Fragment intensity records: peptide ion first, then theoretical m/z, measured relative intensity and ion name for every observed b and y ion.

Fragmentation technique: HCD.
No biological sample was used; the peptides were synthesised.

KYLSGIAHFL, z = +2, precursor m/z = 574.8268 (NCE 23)
x=132.102 y=1 <y1>;
x=279.170 y=34 <y2>;
x=292.166 y=17 <b2>;
x=405.250 y=15 <b3>;
x=416.229 y=14 <y3>;
x=435.745 y=68 <b8++>;
x=487.266 y=14 <y4>;
x=492.282 y=6 <b4>;
x=509.279 y=100 <b9++>;
x=549.303 y=2 <b5>;
x=600.350 y=3 <y5>;
x=657.372 y=13 <y6>;
x=662.387 y=11 <b6>;
x=733.424 y=18 <b7>;
x=744.404 y=36 <y7>;
x=857.488 y=52 <y8>;
x=870.483 y=47 <b8>;
x=1020.551 y=64 <y9>

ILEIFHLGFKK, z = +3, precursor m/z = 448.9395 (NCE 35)
x=147.113 y=100 <y1>;
x=227.175 y=66 <b2>;
x=275.208 y=38 <y2>;
x=356.218 y=44 <b3>;
x=365.224 y=59 <y6++>;
x=422.276 y=12 <y3>;
x=438.758 y=77 <y7++>;
x=469.302 y=2 <b4>;
x=479.298 y=88 <y4>;
x=495.300 y=59 <y8++>;
x=559.821 y=87 <y9++>;
x=592.382 y=89 <y5>;
x=616.364 y=76 <y10++>;
x=616.370 y=76 <b5>;
x=729.441 y=92 <y6>;
x=753.429 y=13 <b6>;
x=876.509 y=97 <y7>;
x=989.593 y=40 <y8>;
x=1118.636 y=9 <y9>

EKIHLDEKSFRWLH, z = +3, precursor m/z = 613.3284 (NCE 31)
x=156.077 y=100 <y1>;
x=258.145 y=9 <b2>;
x=269.161 y=5 <y2>;
x=371.229 y=25 <b3>;
x=379.708 y=2 <y5++>;
x=423.224 y=6 <y6++>;
x=455.240 y=3 <y3>;
x=487.272 y=13 <y7++>;
x=497.272 y=2 <b8++>;
x=508.288 y=9 <b4>;
x=551.793 y=34 <y8++>;
x=609.307 y=14 <y9++>;
x=611.341 y=4 <y4>;
x=614.322 y=2 <b10++>;
x=621.372 y=4 <b5>;
x=665.849 y=30 <y10++>;
x=692.373 y=2 <b11++>;
x=734.378 y=77 <y11++>;
x=736.399 y=13 <b6>;
x=758.410 y=6 <y5>;
x=785.412 y=5 <b12++>;
x=790.920 y=45 <y12++>;
x=841.954 y=24 <b13++>;
x=845.442 y=21 <y6>;
x=865.441 y=2 <b7>;
x=973.537 y=2 <y7>;
x=993.536 y=2 <b8>;
x=1102.579 y=4 <y8>;
x=1217.606 y=8 <y9>;
x=1330.690 y=4 <y10>

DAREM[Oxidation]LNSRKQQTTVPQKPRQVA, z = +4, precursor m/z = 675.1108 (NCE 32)
x=343.172 y=4 <b3>;
x=462.275 y=100 <y8++>;
x=511.809 y=5 <y9++>;
x=559.278 y=8 <b14+++>;
x=570.336 y=74 <y5>;
x=592.300 y=9 <b15+++>;
x=609.306 y=5 <b10++>;
x=698.431 y=21 <y6>;
x=737.365 y=6 <b12++>;
x=787.889 y=7 <b13++>;
x=826.489 y=18 <y7>;
x=838.413 y=15 <b14++>;
x=887.947 y=53 <b15++>;
x=923.542 y=95 <y8>;
x=1000.503 y=5 <b17++>

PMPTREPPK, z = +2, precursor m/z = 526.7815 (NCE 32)
x=147.113 y=11 <y1>;
x=229.101 y=22 <b2>;
x=244.166 y=6 <y2>;
x=341.218 y=10 <y3>;
x=405.202 y=3 <b7++>;
x=412.735 y=46 <y7++>;
x=478.255 y=8 <y8++>;
x=712.345 y=6 <b6>;
x=809.397 y=2 <b7>;
x=824.462 y=100 <y7>;
x=955.503 y=6 <y8>

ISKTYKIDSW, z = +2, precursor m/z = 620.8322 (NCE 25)
x=201.123 y=17 <b2>;
x=205.097 y=36 <y1>;
x=292.129 y=39 <y2>;
x=329.218 y=16 <b3>;
x=407.156 y=11 <y3>;
x=430.266 y=21 <b4>;
x=475.271 y=9 <b8++>;
x=518.787 y=18 <b9++>;
x=520.774 y=94 <y8++>;
x=564.290 y=100 <y9++>;
x=593.329 y=8 <b5>;
x=648.335 y=19 <y5>;
x=811.398 y=43 <y6>;
x=834.508 y=17 <b7>;
x=912.446 y=92 <y7>;
x=949.535 y=32 <b8>;
x=1036.567 y=18 <b9>;
x=1040.541 y=39 <y8>;
x=1127.573 y=24 <y9>

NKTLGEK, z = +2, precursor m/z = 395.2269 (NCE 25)
x=147.113 y=28 <y1>;
x=243.145 y=11 <b2>;
x=276.155 y=3 <y2>;
x=333.177 y=18 <y3>;
x=338.205 y=21 <y6++>;
x=344.193 y=7 <b3>;
x=446.261 y=19 <y4>;
x=457.277 y=3 <b4>;
x=547.309 y=100 <y5>;
x=643.341 y=9 <b6>;
x=675.404 y=13 <y6>

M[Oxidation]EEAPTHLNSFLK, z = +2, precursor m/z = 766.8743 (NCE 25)
x=147.113 y=13 <y1>;
x=260.197 y=12 <y2>;
x=277.085 y=24 <b2>;
x=406.128 y=37 <b3>;
x=407.265 y=2 <y3>;
x=477.165 y=27 <b4>;
x=494.297 y=4 <y4>;
x=528.795 y=11 <y9++>;
x=563.745 y=9 <b10++>;
x=564.314 y=14 <y10++>;
x=608.340 y=10 <y5>;
x=628.835 y=18 <y11++>;
x=637.280 y=3 <b11++>;
x=693.822 y=3 <b12++>;
x=812.324 y=4 <b7>;
x=858.483 y=10 <y7>;
x=925.408 y=8 <b8>;
x=1056.584 y=100 <y9>;
x=1127.621 y=26 <y10>;
x=1256.663 y=21 <y11>;
x=1273.552 y=9 <b11>;
x=1386.636 y=17 <b12>

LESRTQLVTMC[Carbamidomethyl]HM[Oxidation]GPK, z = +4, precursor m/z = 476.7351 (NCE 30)
x=147.113 y=27 <y1>;
x=243.134 y=35 <b2>;
x=244.166 y=5 <y2>;
x=293.144 y=4 <y5++>;
x=301.187 y=21 <y3>;
x=358.190 y=20 <b6++>;
x=373.160 y=13 <y6++>;
x=438.680 y=17 <y7++>;
x=448.222 y=26 <y4>;
x=489.204 y=36 <y8++>;
x=538.738 y=15 <y9++>;
x=554.602 y=100 <y14+++>;
x=585.281 y=27 <y5>;
x=595.280 y=5 <y10++>;
x=597.616 y=87 <y15+++>;
x=715.373 y=70 <b6>;
x=745.312 y=40 <y6>;
x=876.352 y=33 <y7>;
x=977.400 y=57 <y8>

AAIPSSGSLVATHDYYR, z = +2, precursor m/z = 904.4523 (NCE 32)
x=143.081 y=4 <b2>;
x=175.119 y=6 <y1>;
x=256.166 y=6 <b3>;
x=338.182 y=4 <y2>;
x=353.218 y=1 <b4>;
x=501.246 y=20 <y3>;
x=512.746 y=2 <y8++>;
x=569.288 y=2 <y9++>;
x=616.273 y=7 <y4>;
x=641.315 y=3 <y11++>;
x=671.336 y=2 <b8>;
x=684.831 y=11 <y12++>;
x=728.347 y=10 <y13++>;
x=753.331 y=14 <y5>;
x=776.873 y=100 <y14++>;
x=784.420 y=1 <b9>;
x=833.415 y=8 <y15++>;
x=854.379 y=23 <y6>;
x=883.488 y=1 <b10>;
x=925.416 y=48 <y7>;
x=1024.485 y=29 <y8>;
x=1137.569 y=12 <y9>;
x=1224.601 y=8 <y10>;
x=1281.622 y=15 <y11>;
x=1368.654 y=13 <y12>;
x=1455.686 y=12 <y13>;
x=1552.739 y=48 <y14>

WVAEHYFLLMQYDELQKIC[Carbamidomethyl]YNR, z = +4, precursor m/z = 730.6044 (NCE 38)
x=175.119 y=41 <y1>;
x=286.155 y=14 <b2>;
x=289.162 y=14 <y2>;
x=427.221 y=6 <y6++>;
x=452.225 y=26 <y3>;
x=486.235 y=6 <b4>;
x=547.792 y=9 <y8++>;
x=612.256 y=99 <y4>;
x=623.294 y=21 <b5>;
x=669.827 y=18 <y10++>;
x=725.340 y=100 <y5>;
x=751.359 y=29 <y11++>;
x=786.357 y=26 <b6>;
x=815.388 y=17 <y12++>;
x=853.435 y=85 <y6>;
x=880.908 y=11 <y13++>;
x=933.425 y=33 <b7>;
x=937.450 y=12 <y14++>;
x=981.493 y=61 <y7>;
x=1046.509 y=39 <b8>;
x=1094.578 y=28 <y8>;
x=1159.594 y=13 <b9>;
x=1223.620 y=15 <y9>;
x=1338.647 y=22 <y10>;
x=1501.710 y=18 <y11>